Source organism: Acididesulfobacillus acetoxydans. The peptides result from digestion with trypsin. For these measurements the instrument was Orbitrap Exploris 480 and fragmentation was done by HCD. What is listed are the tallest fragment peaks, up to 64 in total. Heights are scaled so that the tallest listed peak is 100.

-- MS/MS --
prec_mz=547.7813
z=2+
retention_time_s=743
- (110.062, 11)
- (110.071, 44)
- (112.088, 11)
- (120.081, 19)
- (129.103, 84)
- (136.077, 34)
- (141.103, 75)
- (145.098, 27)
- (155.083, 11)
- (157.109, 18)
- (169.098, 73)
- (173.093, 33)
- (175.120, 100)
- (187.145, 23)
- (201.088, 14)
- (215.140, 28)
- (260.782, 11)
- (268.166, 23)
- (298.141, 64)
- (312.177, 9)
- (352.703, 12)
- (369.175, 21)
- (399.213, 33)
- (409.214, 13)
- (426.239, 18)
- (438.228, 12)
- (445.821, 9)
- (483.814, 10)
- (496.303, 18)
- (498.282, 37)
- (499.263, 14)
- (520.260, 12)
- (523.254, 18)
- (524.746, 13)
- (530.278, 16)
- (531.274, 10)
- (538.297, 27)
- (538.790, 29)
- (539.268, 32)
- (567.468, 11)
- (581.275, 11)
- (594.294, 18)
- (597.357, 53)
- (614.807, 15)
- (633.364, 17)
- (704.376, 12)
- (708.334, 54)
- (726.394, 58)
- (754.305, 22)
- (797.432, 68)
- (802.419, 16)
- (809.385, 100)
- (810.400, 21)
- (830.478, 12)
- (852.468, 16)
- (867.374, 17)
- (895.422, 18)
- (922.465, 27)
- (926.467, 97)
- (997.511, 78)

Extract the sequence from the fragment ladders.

The precursor has m/z 547.7813 and charge 2+, which gives a neutral mass of 1093.548 Da.

y fragments, read from the C-terminus, starting with one water and one proton (19.018):
y1 175.120: +156.102 = R
y2 312.177: +137.057 = H
y3 399.213: +87.036 = S
y4 498.282: +99.069 = V
y5 597.357: +99.075 = V
y6 726.394: +129.037 = E
y7 797.432: +71.038 = A
y8 926.467: +129.035 = E
y9 997.511: +71.044 = A
Going from the last y ion to the whole peptide (MH+): 97.04 = P

Reading the b ions from the N-terminus, with a proton (1.007) as the start:
b2 169.098: +168.091 = possibly A + P
b3 298.141: +129.043 = E
b4 369.175: +71.034 = A

It matches PAEAEVVSHR, which is 1093.552 Da by calculation.

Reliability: good, 90%
Matched peaks: imm H 110.071, imm R-NH3 112.088, a(2) 141.103, y(1)-H2O 157.109, b(2) 169.098, int(AE-CO) 173.093, y(1) 175.120, int(AE) 201.088, b(3) 298.141, y(2) 312.177, b(4) 369.175, y(3) 399.213, y(4) 498.282, y(9)²⁺ 499.263, precursor-NH3²⁺ 539.268, y(5) 597.357, y(6) 726.394, y(7) 797.432, y(8) 926.467, y(9) 997.511